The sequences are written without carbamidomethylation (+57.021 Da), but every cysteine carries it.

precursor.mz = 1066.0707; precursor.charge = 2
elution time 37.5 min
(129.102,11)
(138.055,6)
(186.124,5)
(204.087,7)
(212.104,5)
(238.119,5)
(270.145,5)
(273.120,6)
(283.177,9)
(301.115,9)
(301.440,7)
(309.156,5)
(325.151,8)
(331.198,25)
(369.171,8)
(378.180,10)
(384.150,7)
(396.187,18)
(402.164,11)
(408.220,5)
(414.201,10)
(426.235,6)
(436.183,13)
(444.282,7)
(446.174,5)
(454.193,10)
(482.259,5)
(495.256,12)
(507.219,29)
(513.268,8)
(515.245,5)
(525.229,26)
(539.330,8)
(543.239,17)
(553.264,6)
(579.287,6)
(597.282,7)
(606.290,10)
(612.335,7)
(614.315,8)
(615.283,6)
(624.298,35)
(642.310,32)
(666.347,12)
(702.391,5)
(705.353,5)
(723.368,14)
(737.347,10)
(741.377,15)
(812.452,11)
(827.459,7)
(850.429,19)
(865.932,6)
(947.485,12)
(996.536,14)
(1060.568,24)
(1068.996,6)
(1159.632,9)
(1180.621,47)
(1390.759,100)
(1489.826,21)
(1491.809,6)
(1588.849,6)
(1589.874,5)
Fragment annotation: 129.102 [y1-H2O], 270.145 [internal PTA], 331.198 [y3], 444.282 [y4], 454.193 [b5-H2O], 482.259 [internal PAAEI], 515.245 [a6], 525.229 [b6-H2O], 543.239 [b6], 553.264 [internal PSPAAE], 614.315 [a7], 624.298 [b7-H2O], 642.310 [b7], 723.368 [b8-H2O], 741.377 [b8], 812.452 [y8], 996.536 [y10], 1180.621 [y12], 1390.759 [y14], 1489.826 [y15]
Sequence: ESGPTAVVPLPSPSPAAEIPSK, 90%
Modified residues: none
Formula: C95H155N23O32
Theoretical neutral mass: 2130.1208 Da
Mass error: +2.8 ppm
Matched intensity: 52%
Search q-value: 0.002
Source protein: Low-density lipoprotein receptor-related protein 2 (LRP2, F6ZGI6)
Protein positions: 4614-4635
Protein's organism: Equus caballus
Measured neutral mass: 2130.127 Da
Stretches of unproven order: E1-A6, P9-L10, P11-S12, P13-S14, P15-E18, P20-K22

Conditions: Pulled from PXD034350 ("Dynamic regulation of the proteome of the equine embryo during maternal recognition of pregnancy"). Organism(s): Equus caballus. Experimental condition: material: embryo (conceptus). Enzyme: trypsin. Which instrument and fragmentation? Q Exactive HF and HCD.